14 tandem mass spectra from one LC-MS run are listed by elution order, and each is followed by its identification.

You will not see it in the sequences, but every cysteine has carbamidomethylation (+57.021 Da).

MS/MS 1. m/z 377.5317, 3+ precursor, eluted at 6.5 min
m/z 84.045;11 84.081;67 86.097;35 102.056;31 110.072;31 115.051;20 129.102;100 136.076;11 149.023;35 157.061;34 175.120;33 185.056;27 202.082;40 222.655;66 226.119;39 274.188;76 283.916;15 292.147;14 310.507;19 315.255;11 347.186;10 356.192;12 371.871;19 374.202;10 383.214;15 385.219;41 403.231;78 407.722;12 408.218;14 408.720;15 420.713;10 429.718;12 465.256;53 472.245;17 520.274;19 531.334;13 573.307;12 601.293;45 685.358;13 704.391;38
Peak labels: 175.120 (y_1) | 383.214 (y_3) | 520.274 (y_4) | 704.391 (y_6) | 465.256 (y_8++) | 310.507 (y_8+++) | 202.082 (b_2) | 408.218 (y_7-NH3++) | 185.056 (b_2-NH3) | 84.045 (Q-NH3 immonium) | 86.097 (L/I immonium) | 110.072 (H immonium)
Peptide call: SNPQLAHHAR
Probability: 99%
PTMs: none; Taxon: Nasonia vitripennis

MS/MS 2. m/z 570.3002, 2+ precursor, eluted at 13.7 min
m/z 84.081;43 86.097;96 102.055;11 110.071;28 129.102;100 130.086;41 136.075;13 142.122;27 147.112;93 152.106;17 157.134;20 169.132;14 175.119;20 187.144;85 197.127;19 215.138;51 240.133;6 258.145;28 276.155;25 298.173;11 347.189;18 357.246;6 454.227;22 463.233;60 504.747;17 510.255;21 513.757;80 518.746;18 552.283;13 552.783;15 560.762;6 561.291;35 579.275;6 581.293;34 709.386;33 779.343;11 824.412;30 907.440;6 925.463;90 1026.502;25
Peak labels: 147.112 (y_1) | 276.155 (y_2) | 347.189 (y_3) | 510.255 (y_4) | 581.293 (y_5) | 709.386 (y_6) | 824.412 (y_7) | 925.463 (y_8) | 463.233 (y_8++) | 1026.502 (y_9) | 513.757 (y_9++) | 215.138 (b_2) | 129.102 (y_1-H2O) | 130.086 (y_1-NH3) | 258.145 (y_2-H2O) | 454.227 (y_8-H2O++) | 504.747 (y_9-H2O++) | 197.127 (b_2-H2O) | 298.173 (b_3-H2O) | 187.144 (a_2) | 561.291 (p-H2O++) | 84.081 (K-NH3 immonium) | 86.097 (L/I immonium) | 102.055 (E immonium) | 136.075 (Y immonium)
Peptide call: LTTDKAYAEK
Probability: 99%
PTMs: none

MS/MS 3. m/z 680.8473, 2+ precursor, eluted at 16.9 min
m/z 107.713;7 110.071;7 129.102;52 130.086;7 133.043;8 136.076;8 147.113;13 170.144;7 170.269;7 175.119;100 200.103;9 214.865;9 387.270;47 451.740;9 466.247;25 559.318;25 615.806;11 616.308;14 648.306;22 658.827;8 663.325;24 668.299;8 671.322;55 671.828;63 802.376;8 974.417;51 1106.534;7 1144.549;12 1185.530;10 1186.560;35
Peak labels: 175.119 (y_1) | 387.270 (y_3) | 559.318 (y_5) | 466.247 (y_8++) | 200.103 (b_2) | 802.376 (b_7) | 974.417 (b_9) | 1186.560 (b_11) | 1144.549 (y_10-NH3) | 671.828 (p-H2O++)
Peptide call: AQTETRDGDLVR
Probability: 90%
PTMs: none; Taxon: Nasonia vitripennis

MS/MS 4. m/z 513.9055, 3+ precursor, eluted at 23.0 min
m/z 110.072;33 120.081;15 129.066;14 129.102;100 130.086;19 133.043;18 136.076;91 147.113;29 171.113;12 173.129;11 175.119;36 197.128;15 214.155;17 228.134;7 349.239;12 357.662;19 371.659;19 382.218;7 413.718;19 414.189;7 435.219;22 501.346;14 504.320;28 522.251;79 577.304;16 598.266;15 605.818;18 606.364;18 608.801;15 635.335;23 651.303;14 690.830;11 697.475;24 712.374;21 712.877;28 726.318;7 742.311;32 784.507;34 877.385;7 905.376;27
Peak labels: 147.113 (y_1) | 435.219 (y_5) | 522.251 (y_6) | 635.335 (y_7) | 414.189 (b_3) | 742.311 (b_6) | 371.659 (b_6++) | 905.376 (b_7) | 129.102 (y_1-H2O) | 130.086 (y_1-NH3) | 133.043 (a_1) | 877.385 (a_7) | 136.076 (Y immonium)
Peptide call: CPRPACYISGGSSK
Probability: 90%
PTMs: only the fixed ones; Taxon: Nasonia vitripennis

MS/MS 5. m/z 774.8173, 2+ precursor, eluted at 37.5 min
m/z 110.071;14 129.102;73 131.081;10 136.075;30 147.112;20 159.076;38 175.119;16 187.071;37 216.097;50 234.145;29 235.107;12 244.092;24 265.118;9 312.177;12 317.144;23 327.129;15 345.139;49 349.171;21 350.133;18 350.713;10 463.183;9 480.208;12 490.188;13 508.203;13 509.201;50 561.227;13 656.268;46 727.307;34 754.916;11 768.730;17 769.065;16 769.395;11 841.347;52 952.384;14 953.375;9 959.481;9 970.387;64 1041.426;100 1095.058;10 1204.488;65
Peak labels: 147.112 (y_1) | 234.145 (y_2) | 349.171 (y_3) | 509.201 (y_4) | 656.268 (y_5) | 727.307 (y_6) | 841.347 (y_7) | 970.387 (y_8) | 1041.426 (y_9) | 1204.488 (y_10) | 159.076 (b_2) | 216.097 (b_3) | 345.139 (b_4) | 508.203 (b_5) | 129.102 (y_1-H2O) | 952.384 (y_8-H2O) | 327.129 (b_4-H2O) | 490.188 (b_5-H2O) | 561.227 (b_6-H2O) | 131.081 (a_2) | 317.144 (a_4) | 480.208 (a_5) | 187.071 (internal-GE) | 235.107 (internal-YA) | 244.092 (internal-EN) | 350.133 (internal-GEY) | 136.075 (Y immonium)
Peptide call: TGGEYAENAFCDSK
Probability: 99%
PTMs: only the fixed ones

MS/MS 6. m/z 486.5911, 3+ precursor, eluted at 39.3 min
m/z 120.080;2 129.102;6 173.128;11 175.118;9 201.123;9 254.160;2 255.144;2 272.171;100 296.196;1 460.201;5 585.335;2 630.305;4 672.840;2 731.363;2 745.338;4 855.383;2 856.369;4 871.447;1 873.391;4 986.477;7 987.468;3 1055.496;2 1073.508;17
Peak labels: 175.118 (y_1) | 272.171 (y_2) | 731.363 (y_6) | 672.840 (y_12++) | 201.123 (b_2) | 254.160 (y_2-H2O) | 255.144 (y_2-NH3) | 296.196 (b_3-H2O) | 173.128 (a_2) | 460.201 (internal-KESD)
Peptide call: ISIQDGIKESDPR
Probability: 90%
PTMs: none; Taxon: Nasonia vitripennis

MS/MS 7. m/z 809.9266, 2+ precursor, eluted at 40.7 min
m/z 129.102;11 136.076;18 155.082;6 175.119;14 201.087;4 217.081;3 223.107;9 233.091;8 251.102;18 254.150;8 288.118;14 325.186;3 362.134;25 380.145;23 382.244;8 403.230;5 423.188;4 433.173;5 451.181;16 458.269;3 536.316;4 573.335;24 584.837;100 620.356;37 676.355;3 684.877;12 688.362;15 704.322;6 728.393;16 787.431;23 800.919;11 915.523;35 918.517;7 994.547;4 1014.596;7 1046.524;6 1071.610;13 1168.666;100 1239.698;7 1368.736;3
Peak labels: 175.119 (y_1) | 403.230 (y_3) | 573.335 (y_5) | 688.362 (y_6) | 787.431 (y_7) | 915.523 (y_8) | 458.269 (y_8++) | 1014.596 (y_9) | 1071.610 (y_10) | 536.316 (y_10++) | 1168.666 (y_11) | 584.837 (y_11++) | 1239.698 (y_12) | 620.356 (y_12++) | 1368.736 (y_13) | 684.877 (y_13++) | 728.393 (y_14++) | 251.102 (b_2) | 380.145 (b_3) | 451.181 (b_4) | 704.322 (b_7) | 233.091 (b_2-H2O) | 362.134 (b_3-H2O) | 433.173 (b_4-H2O) | 223.107 (a_2) | 423.188 (a_4) | 800.919 (p-H2O++) | 155.082 (internal-PG) | 201.087 (internal-EA) | 217.081 (internal-SE) | 254.150 (internal-PGV) | 288.118 (internal-SEA) | 325.186 (internal-APGV) | 382.244 (internal-PGVK) | 136.076 (Y immonium)
Peptide call: YSEAPGVKVDAVVER
Probability: 99%
PTMs: none; Taxon: Nasonia vitripennis

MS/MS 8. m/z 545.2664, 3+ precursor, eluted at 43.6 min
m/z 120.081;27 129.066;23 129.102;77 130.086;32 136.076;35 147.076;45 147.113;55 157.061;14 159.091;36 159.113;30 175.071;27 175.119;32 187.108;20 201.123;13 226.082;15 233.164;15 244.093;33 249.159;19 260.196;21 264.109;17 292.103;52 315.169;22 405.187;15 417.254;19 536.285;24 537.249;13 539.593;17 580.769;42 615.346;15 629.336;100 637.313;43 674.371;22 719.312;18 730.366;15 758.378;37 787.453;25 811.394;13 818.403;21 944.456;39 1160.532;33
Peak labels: 175.119 (y_1) | 417.254 (y_3) | 629.336 (y_5) | 315.169 (y_5++) | 758.378 (y_6) | 944.456 (y_7) | 537.249 (y_8++) | 1160.532 (y_9) | 580.769 (y_9++) | 637.313 (y_10++) | 730.366 (y_12++) | 175.071 (b_2) | 157.061 (b_2-H2O) | 244.093 (b_3-H2O) | 147.076 (a_2) | 539.593 (p-NH3+++) | 159.113 (internal-SV-CO) | 187.108 (internal-SV) | 201.123 (internal-IS) | 159.091 (W immonium)
Peptide call: SSSVISEWEPDNKR
Probability: 99%
PTMs: none; Taxon: Nasonia vitripennis

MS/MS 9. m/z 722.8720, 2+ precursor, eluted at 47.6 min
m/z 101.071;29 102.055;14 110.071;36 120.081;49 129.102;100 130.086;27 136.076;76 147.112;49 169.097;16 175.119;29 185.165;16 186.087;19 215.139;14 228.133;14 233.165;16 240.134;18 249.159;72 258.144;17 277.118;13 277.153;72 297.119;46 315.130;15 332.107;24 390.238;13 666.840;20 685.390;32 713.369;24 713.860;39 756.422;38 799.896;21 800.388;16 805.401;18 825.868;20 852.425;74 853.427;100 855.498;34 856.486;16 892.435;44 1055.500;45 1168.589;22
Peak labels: 147.112 (y_1) | 805.401 (y_8) | 892.435 (y_9) | 1055.500 (y_10) | 1168.589 (y_11) | 277.153 (b_2) | 390.238 (b_3) | 129.102 (y_1-H2O) | 130.086 (y_1-NH3) | 258.144 (y_2-NH3) | 249.159 (a_2) | 713.860 (p-H2O++) | 101.071 (Q immonium) | 102.055 (E immonium) | 136.076 (Y immonium)
Peptide call: LYIYSSGSVEAQK
Probability: 90%
PTMs: none; Taxon: Nasonia vitripennis

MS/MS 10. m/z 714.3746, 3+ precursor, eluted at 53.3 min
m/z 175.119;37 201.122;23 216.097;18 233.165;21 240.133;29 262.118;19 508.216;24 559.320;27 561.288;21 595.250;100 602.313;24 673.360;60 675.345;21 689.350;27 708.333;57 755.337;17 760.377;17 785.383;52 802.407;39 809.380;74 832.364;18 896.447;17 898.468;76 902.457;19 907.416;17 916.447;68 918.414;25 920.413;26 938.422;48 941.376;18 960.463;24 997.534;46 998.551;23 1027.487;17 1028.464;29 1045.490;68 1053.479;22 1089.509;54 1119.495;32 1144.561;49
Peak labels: 175.119 (y_1) | 559.320 (y_5) | 673.360 (y_6) | 802.407 (y_7) | 916.447 (y_8) | 1045.490 (y_9) | 1144.561 (y_10) | 785.383 (b_7) | 898.468 (b_8) | 997.534 (b_9) | 1027.487 (y_9-H2O) | 1028.464 (y_9-NH3)
Peptide call: MAKPEEVLVVENENGEVVR
Probability: 90%
PTMs: none; Taxon: Nasonia vitripennis
Looks chimeric with: ASVSQKTEEELETLSNCSK (3+, m/z 714.01): 508.216 (y_4) | 595.250 (y_5) | 708.333 (y_6) | 809.380 (y_7) | 938.422 (y_8) | 960.463 (b_9) | 1089.509 (b_10)

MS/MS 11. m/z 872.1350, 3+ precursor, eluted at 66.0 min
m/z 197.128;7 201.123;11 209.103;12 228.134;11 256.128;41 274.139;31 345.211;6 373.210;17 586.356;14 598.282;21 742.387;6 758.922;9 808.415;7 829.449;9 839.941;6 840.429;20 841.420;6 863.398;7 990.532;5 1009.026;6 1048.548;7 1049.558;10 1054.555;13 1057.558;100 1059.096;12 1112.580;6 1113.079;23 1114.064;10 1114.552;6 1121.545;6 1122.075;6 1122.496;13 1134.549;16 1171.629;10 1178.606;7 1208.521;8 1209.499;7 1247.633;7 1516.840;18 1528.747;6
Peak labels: 586.356 (y_6) | 1049.558 (y_11) | 1178.606 (y_12) | 1516.840 (y_15) | 758.922 (y_15++) | 1009.026 (y_20++) | 1057.558 (y_21++) | 274.139 (b_3) | 373.210 (b_4) | 201.123 (y_2-NH3) | 1048.548 (y_21-H2O++) | 1112.580 (y_22-H2O++) | 1113.079 (y_22-NH3++) | 256.128 (b_3-H2O) | 345.211 (a_4) | 228.134 (internal-VQ) | 598.282 (internal-PSGQLD)
Peptide call: SSVVQPSGQLDPIKEGSTFAPISAAK
Probability: 90%
PTMs: none

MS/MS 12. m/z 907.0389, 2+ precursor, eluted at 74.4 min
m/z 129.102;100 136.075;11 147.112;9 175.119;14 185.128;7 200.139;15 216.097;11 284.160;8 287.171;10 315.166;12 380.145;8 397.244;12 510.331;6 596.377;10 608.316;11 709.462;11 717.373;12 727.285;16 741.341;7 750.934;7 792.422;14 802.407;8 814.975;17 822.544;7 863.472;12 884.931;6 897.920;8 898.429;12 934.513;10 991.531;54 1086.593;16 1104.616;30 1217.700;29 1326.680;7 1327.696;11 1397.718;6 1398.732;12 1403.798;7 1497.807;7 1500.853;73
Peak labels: 175.119 (y_1) | 608.316 (y_6) | 863.472 (y_9) | 934.513 (y_10) | 991.531 (y_11) | 1104.616 (y_12) | 1217.700 (y_13) | 1403.798 (y_15) | 1500.853 (y_16) | 750.934 (y_16++) | 814.975 (y_17++) | 185.128 (b_2) | 596.377 (b_6) | 709.462 (b_7) | 822.544 (b_8) | 200.139 (internal-AK) | 284.160 (internal-PSV) | 397.244 (internal-PSVL) | 510.331 (internal-PSVLI)
Peptide call: LAKPSVLIGAAAIGGAFTR
Probability: 99%
PTMs: none

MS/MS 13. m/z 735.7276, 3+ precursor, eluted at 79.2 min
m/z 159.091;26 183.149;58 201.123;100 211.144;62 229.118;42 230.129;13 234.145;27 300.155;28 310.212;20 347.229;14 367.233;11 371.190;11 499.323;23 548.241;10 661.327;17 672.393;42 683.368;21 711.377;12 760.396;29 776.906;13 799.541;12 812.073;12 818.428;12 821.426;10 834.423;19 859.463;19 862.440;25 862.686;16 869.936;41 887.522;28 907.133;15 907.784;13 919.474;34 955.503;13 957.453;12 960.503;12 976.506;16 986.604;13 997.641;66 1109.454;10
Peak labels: 234.145 (y_2) | 347.229 (y_3) | 672.393 (y_6) | 887.522 (y_8) | 986.604 (y_9) | 711.377 (y_13++) | 776.906 (y_14++) | 834.423 (y_15++) | 869.936 (y_16++) | 919.474 (y_17++) | 683.368 (y_19+++) | 367.233 (b_4) | 310.212 (internal-VPL)
Peptide call: GVPLVADMSSNFVSKPLDISK selected as M+1
Probability: 90%
PTMs: none
Looks chimeric with: ESSNSDIIWNTTVVINSDGR (3+, m/z 736.35): 548.241 (y_5) | 661.327 (y_6) | 760.396 (y_7) | 859.463 (y_8)

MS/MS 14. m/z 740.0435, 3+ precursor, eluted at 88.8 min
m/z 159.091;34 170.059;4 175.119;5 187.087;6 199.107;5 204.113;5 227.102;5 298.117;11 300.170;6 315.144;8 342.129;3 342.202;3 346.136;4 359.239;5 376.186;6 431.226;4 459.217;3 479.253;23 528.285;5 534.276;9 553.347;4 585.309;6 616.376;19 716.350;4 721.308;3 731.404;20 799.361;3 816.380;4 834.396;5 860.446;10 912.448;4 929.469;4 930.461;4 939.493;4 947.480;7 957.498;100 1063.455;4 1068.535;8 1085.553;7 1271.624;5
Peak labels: 175.119 (y_1) | 359.239 (y_3) | 616.376 (y_6) | 731.404 (y_7) | 860.446 (y_8) | 957.498 (y_9) | 479.253 (y_9++) | 1085.553 (y_10) | 1271.624 (y_11) | 346.136 (b_4) | 459.217 (b_5) | 721.308 (b_7) | 834.396 (b_8) | 947.480 (b_9) | 939.493 (y_9-H2O) | 1068.535 (y_10-NH3) | 534.276 (y_10-H2O++) | 816.380 (b_8-H2O) | 929.469 (b_9-H2O) | 930.461 (b_9-NH3) | 431.226 (a_5) | 199.107 (internal-PE-CO) | 227.102 (internal-PE) | 300.170 (internal-LW) | 315.144 (internal-WQ) | 342.129 (internal-PED) | 342.202 (internal-DLL) | 376.186 (internal-LFD) | 159.091 (W immonium)
Peptide call: SSNGLFDLLWQPEDGTVALR
Probability: 99%
PTMs: none; Taxon: Nasonia vitripennis

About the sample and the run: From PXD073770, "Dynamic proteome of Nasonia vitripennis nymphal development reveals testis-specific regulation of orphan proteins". Biological source: Nasonia vitripennis. enzyme=trypsin. Spectra were acquired on Q Exactive HF.